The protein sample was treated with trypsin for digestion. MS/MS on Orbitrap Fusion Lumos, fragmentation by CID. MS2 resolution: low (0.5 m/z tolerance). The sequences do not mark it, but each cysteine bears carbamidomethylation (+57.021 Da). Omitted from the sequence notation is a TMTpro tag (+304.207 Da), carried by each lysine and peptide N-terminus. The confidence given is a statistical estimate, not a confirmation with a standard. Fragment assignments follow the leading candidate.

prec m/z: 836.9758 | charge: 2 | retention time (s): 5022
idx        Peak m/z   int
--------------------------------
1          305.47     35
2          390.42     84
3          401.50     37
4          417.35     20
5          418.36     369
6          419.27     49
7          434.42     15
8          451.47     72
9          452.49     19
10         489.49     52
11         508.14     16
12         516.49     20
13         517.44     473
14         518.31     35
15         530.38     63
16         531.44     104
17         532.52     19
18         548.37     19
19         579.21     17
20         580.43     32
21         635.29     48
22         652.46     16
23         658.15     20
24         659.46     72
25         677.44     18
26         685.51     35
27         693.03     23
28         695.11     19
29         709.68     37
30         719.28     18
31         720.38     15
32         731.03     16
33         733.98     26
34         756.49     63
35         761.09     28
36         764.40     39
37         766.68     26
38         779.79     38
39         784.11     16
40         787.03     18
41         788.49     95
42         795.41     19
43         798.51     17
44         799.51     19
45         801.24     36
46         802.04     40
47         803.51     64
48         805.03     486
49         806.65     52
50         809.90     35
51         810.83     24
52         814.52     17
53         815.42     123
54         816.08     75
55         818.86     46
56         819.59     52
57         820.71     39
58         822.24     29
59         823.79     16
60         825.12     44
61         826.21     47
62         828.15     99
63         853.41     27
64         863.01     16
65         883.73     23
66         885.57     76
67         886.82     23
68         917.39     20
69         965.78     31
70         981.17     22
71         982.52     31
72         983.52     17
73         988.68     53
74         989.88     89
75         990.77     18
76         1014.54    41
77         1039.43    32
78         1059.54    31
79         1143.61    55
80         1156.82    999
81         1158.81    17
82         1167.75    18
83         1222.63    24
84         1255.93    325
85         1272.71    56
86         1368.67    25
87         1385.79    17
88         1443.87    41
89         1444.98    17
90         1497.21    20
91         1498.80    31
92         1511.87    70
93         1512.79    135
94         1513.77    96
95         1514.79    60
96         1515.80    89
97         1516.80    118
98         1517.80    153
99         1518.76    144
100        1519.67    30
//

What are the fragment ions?
401.50 -> y3 +LLR; 530.38 -> y4 +E; 659.46 -> y5 +E; 788.49 -> y6 +E; 988.68 -> y8 +AE; 1059.54 -> y9 +A; 1156.82 -> y10 +P; 1255.93 -> y11 +V; 418.36 -> b1 +L; 517.44 -> b2 +V; 685.51 -> b4 +PA; 756.49 -> b5 +A; 885.57 -> b6 +E; 1014.54 -> b7 +E; 1143.61 -> b8 +E; 1272.71 -> b9 +E; 1385.79 -> b10 +L; 1498.80 -> b11 +L; 390.42 -> a1; 489.49 -> a2; 828.15 -> parent-H2O++; 419.27 -> b1 M+1; 518.31 -> b2 M+1

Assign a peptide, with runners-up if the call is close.
LVPAAEEEELLR (high)

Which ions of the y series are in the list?
y3, y4, y5, y6, y8, y9, y10 and y11.

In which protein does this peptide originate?
Microtubule cross-linking factor 1 (MTCL1, Q9Y4B5), residues 327 to 338.

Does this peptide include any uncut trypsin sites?
There are none.